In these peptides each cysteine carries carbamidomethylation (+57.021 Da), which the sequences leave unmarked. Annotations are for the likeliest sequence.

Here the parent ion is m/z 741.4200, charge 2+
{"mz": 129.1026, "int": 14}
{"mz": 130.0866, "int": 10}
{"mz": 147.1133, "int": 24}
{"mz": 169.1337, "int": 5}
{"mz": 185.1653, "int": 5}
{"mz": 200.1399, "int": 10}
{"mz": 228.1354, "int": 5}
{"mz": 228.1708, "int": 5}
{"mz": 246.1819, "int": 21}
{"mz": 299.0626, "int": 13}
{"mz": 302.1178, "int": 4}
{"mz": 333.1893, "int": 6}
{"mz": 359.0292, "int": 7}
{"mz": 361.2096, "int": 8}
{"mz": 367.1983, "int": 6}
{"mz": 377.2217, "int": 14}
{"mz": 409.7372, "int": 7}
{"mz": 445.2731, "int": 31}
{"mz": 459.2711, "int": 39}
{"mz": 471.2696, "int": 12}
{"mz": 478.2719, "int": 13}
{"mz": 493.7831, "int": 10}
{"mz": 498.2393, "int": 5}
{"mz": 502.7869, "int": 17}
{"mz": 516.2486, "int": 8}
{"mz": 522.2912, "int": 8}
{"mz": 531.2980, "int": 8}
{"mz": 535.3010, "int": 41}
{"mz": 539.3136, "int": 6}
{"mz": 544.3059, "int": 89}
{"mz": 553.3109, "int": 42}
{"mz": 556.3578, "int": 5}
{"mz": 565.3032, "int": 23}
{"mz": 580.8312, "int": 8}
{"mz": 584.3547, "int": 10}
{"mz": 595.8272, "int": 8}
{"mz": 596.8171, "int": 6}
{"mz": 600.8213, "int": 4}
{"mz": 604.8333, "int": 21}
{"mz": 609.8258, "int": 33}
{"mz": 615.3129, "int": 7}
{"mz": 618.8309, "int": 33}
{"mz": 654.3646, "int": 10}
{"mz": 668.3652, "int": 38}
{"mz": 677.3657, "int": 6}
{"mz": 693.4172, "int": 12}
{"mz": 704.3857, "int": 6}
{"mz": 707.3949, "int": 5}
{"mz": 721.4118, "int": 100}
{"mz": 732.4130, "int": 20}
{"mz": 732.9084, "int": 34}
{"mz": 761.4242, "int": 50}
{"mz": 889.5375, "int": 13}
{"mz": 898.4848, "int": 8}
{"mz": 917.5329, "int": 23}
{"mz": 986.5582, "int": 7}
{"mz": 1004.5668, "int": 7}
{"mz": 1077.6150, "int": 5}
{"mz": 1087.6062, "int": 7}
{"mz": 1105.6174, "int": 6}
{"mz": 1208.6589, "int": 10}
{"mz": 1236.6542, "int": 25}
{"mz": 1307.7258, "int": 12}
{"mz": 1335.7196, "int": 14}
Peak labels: 129.1026 (y_1-H2O), 130.0866 (y_1-NH3), 147.1133 (y_1), 200.1399 (a_2), 228.1354 (b_2), 228.1708 (y_2-H2O), 246.1819 (y_2), 361.2096 (b_6^2), 377.2217 (y_3), 409.7372 (b_7^2), 459.2711 (b_8^2), 471.2696 (b_4), 478.2719 (y_4), 493.7831 (b_9-H2O^2), 502.7869 (b_9^2), 516.2486 (int(PVSTM)), 544.3059 (b_10-H2O^2), 553.3109 (b_10^2), 556.3578 (a_5), 565.3032 (y_5), 584.3547 (b_5), 609.8258 (b_11-H2O^2), 618.8309 (b_11^2), 668.3652 (b_12^2), 693.4172 (a_6), 704.3857 (b_6-NH3), 721.4118 (b_6), 732.4130 (precursor-H2O^2), 732.9084 (precursor-NH3^2), 761.4242 (y_7), 889.5375 (a_8), 898.4848 (y_8), 917.5329 (b_8), 986.5582 (b_9-H2O), 1004.5668 (b_9), 1077.6150 (a_10), 1087.6062 (b_10-H2O), 1105.6174 (b_10), 1208.6589 (a_11), 1236.6542 (b_11), 1307.7258 (a_12), 1335.7196 (b_12)
Plausible peptides:
1. NLSRIHPVSTMVK (99%)
Modified residues: none | Chemical formula: C64H112N20O18S | Organism: Homo sapiens | Observed mass: 1480.825 Da | Residues whose order the peaks leave open: N1-L2, S3-R4

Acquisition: Organism of origin: Homo sapiens. The protease used was trypsin. Fragmentation method: HCD.